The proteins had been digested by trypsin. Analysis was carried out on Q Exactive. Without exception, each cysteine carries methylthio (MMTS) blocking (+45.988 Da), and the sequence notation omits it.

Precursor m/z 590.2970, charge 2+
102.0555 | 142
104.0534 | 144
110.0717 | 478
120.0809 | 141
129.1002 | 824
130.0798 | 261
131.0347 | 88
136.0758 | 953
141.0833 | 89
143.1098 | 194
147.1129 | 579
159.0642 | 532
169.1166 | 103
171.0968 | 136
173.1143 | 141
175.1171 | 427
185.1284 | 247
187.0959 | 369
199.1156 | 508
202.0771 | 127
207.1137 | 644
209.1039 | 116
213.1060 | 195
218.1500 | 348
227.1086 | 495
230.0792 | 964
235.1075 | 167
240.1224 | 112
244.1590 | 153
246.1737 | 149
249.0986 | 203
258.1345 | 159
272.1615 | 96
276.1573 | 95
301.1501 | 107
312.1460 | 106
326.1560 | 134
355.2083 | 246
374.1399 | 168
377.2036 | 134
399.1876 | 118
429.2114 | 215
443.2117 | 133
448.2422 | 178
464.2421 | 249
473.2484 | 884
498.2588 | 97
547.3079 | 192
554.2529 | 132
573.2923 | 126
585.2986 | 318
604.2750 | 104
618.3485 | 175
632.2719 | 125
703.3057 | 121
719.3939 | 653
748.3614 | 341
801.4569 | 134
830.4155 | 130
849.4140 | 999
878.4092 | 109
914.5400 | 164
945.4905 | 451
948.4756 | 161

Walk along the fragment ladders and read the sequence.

Precursor neutral mass is 1178.579 Da (m/z 590.2970, charge state 2+).

y ions, from the C-terminus, starting at water plus a proton (19.018):
y1 147.1129: +128.0951 = K
y2 276.1573: +129.0444 = E
y3 377.2036: +101.0463 = T
y4 448.2422: +71.0386 = A
y5 547.3079: +99.0657 = V
y6 618.3485: +71.0406 = A
y7 719.3939: +101.0454 = T
y9 945.4905: +226.0966 = a gap that could be E + P
How far from the last y ion to MH+? 234.10 = a gap that could be A + Y, or F + S, or H + P

Putting the steps together: <gap 234.10><gap 226.0966>TAVATEK. This is not a full sequence.

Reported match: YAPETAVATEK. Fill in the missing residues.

YA weighs 234.100, for the gap of 234.10.
PE weighs 226.095, for the gap of 226.0966.
Total: 1178.582 Da calculated, 1178.579 Da from the precursor.

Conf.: secure
Interpreted peaks:
102.06	immonium E
136.08	immonium Y
147.11	y1
207.11	a2
235.11	b2
272.16	internal-TAV
276.16	y2
377.20	y3
399.19	internal-APET
448.24	y4
464.24	y9-H2O++
473.25	y9++
498.26	internal-PETAV
547.31	y5
618.35	y6
719.39	y7
945.49	y9